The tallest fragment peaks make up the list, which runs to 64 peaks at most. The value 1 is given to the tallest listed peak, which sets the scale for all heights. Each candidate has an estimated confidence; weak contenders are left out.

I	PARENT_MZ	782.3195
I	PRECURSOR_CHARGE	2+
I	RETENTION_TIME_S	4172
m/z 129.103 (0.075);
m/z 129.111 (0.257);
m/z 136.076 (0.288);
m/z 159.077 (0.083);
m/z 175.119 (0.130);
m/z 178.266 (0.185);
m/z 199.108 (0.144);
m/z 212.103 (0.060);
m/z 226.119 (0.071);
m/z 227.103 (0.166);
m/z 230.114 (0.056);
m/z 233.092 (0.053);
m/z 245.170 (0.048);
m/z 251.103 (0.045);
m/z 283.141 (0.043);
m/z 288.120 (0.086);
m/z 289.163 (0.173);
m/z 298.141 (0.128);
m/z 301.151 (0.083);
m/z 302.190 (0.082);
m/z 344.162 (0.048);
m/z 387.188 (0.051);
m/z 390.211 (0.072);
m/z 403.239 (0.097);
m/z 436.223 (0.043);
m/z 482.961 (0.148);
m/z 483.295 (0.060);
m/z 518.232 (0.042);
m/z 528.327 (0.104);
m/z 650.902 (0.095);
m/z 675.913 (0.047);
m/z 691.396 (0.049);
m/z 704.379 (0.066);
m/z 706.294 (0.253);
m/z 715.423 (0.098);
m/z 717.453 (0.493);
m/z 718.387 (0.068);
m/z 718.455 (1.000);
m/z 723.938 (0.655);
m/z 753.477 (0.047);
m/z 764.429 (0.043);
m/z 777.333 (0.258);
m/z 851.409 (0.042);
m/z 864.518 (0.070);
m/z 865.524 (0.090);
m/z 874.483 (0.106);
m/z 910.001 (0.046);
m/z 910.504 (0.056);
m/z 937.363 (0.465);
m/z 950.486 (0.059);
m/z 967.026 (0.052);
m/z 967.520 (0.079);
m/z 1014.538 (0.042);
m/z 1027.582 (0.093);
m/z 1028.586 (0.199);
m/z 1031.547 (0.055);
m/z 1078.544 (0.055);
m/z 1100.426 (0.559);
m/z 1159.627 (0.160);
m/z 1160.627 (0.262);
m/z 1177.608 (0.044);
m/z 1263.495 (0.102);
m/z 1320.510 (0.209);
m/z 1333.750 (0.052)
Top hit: GSVGYYC[Carbamidomethyl]AGMNDGGR
Estimated probability: 99%
Modified residues: carbamidomethylation on C7
Chemical formula: C63H94N20O23S2
Precursor error: +0.2 ppm
Bond coverage: 9 of 14
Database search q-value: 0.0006
Species: Rhizobium etli
Precursor neutral mass: 1562.624 Da
Residues whose order the peaks leave open: G1-V3, G9-M10, N11-D12
Fragment ions: [(136.076, "imm(Y)"), (175.119, "y1"), (226.119, "b3-H2O"), (283.141, "b4-H2O"), (289.163, "y3"), (301.151, "b4"), (518.232, "y5"), (706.294, "y7"), (777.333, "y8"), (937.363, "y9"), (1100.426, "y10"), (1263.495, "y11"), (1320.510, "y12")]

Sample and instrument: Origin (species): Rhizobium etli CFN 42. Conditions of this sample: strain: CFN42; material: free-living cells; setting: free-living culture; time: 6 h growth; medium: minimal medium with ammonium chloride and succinate. The sample was digested using trypsin. Run on LTQ, fragmented with HCD.